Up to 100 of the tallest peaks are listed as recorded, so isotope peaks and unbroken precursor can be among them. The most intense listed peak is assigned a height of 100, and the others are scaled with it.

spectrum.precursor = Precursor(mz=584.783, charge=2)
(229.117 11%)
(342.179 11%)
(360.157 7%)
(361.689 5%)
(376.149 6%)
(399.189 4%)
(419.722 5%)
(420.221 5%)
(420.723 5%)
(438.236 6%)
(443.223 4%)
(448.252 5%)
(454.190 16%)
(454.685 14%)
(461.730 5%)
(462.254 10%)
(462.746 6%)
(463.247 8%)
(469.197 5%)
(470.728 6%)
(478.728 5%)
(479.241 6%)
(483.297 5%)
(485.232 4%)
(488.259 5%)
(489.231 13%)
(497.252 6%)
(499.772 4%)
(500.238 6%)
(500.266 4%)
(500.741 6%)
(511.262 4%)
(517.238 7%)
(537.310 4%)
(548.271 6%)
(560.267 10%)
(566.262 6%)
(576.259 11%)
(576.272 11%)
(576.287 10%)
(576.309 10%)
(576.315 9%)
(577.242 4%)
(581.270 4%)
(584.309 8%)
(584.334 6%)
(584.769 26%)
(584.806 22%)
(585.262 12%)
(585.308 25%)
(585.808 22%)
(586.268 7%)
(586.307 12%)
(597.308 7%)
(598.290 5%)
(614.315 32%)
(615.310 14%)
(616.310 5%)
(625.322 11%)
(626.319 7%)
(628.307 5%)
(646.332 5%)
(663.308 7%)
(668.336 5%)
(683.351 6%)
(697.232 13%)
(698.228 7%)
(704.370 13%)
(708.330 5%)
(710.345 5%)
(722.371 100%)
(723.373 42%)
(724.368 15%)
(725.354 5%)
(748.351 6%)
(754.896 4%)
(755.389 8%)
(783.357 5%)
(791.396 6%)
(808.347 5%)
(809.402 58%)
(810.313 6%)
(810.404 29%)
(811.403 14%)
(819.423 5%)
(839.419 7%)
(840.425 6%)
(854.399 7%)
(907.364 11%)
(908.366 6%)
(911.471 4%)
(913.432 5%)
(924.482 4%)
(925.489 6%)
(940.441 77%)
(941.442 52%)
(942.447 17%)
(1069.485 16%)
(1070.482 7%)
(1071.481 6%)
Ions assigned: 462.254 = y(4), 625.322 = y(5) +Y, 722.371 = y(6) +P, 361.689 = y(6)^2, 809.402 = y(7) +S, 940.441 = y(8) +M, 470.728 = y(8)^2, 1069.485 = y(9) +E, 229.117 = b(2) +VE, 360.157 = b(3) +M, 791.396 = y(7)-H2O, 576.272 = parent-NH3^2, 376.149 = internal PYD, 489.231 = internal PYDL, 723.373 = y(6) iso1, 810.404 = y(7) iso1, 811.403 = y(7) iso2, 941.442 = y(8) iso1, 942.447 = y(8) iso2, 1070.482 = y(9) iso1, 1071.481 = y(9) iso2
Peptide matches: {"VEMSPYDLSK": "99%"}
Elemental formula: C51H81N11O18S | Share of listed intensity explained: 44% | Bonds covered: 6 of 9 | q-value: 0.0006 | Source protein: Translation initiation factor IF-1 (infA, A0A076IUG0) | Position in protein: 55-64 | Protein's organism: Phocaeicola dorei | Order not fixed by the main ion series: D7-K10

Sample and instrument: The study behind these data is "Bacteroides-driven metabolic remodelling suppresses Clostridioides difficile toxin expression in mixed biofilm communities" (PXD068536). Sample organism: Phocaeicola dorei CL02T00C15. Sample conditions: strain: CL02T00C15; medium: SAB+ broth. Digestion was done with trypsin. The instrument used was timsTOF Pro.